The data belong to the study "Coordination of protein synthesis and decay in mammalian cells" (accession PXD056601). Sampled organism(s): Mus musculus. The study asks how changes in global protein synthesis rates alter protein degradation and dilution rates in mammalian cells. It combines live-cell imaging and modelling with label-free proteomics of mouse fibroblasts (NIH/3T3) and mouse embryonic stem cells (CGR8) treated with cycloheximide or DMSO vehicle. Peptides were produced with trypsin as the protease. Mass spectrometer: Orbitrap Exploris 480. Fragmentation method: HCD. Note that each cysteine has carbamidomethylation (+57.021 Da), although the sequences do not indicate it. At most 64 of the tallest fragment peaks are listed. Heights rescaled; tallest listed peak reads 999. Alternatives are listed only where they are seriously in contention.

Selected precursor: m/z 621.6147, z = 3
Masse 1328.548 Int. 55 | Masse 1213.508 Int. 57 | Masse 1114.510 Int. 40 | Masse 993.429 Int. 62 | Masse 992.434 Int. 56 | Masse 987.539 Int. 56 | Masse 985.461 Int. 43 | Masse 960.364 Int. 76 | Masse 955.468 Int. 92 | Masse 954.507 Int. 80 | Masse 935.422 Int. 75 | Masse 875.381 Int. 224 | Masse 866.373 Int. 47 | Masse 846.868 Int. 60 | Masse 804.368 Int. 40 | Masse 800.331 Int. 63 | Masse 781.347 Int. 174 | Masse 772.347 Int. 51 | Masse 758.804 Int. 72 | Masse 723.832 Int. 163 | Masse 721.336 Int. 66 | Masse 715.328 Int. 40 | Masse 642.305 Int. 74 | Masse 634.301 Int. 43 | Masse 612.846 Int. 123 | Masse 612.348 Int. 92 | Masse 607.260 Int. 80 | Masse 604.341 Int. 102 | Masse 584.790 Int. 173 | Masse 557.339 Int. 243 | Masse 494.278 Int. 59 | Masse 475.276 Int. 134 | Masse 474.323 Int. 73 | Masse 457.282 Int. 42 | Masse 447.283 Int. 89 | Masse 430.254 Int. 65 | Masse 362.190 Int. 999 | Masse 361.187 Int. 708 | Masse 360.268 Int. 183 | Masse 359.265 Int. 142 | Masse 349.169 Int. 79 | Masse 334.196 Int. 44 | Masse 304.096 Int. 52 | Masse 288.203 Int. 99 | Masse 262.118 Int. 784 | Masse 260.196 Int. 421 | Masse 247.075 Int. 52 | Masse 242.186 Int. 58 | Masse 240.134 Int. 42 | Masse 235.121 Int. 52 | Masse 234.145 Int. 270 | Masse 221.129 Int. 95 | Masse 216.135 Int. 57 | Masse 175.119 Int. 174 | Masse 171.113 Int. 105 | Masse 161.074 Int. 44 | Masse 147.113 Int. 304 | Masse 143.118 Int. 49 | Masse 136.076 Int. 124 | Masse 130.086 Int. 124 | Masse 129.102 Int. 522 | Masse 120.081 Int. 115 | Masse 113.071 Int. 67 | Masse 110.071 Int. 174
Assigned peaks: 147.113 -> y1, 234.145 -> y2, 349.169 -> y3, 634.301 -> y6, 721.336 -> y7, 584.790 -> y11++, 642.305 -> y12++, 723.832 -> y13++, 781.347 -> y14++, 846.868 -> y15++, 875.381 -> y16++, 171.113 -> b2, 129.102 -> y1-H2O, 130.086 -> y1-NH3, 216.135 -> y2-H2O, 715.328 -> y13-NH3++, 772.347 -> y14-H2O++, 866.373 -> y16-H2O++, 143.118 -> a2, 304.096 -> int GMD, 110.071 -> Imm-H, 136.076 -> Imm-Y
Putative IDs:
1. LGMDYDGRPHSGLDDSK (confident)
PTMs: none
Precursor error: -2.3 ppm
Matched intensity: 33%
Protein match: 3'-5' exoribonuclease 1 (Eri1, Q7TMF2)
Taxon: Mus musculus
Residues the ladder does not order: G7-H10, G12-D14